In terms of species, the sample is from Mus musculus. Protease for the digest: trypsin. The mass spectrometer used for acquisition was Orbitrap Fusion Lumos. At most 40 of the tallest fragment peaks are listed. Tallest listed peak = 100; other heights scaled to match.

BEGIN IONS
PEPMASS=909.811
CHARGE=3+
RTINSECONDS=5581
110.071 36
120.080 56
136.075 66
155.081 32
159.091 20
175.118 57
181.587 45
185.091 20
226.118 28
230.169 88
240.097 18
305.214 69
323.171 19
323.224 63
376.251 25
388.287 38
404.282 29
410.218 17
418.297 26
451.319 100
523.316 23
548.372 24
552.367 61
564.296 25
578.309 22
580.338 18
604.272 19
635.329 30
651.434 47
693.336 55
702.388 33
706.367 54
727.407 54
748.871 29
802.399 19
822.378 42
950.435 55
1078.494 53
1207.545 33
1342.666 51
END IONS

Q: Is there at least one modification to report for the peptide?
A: Yes. To be listed: a TMTpro tag on the N-terminus and a TMTpro tag on K19.

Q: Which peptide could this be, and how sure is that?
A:
1. [TMTpro]-SGEDEQQEQTIAEDLVVTK[TMTpro], probability 0.99

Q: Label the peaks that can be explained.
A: 305.21 intact tag; 451.32 y1; 552.37 y2; 578.31 b3; 651.43 y3; 693.34 b4; 822.38 b5; 950.44 b6; 1078.49 b7; 1207.55 b8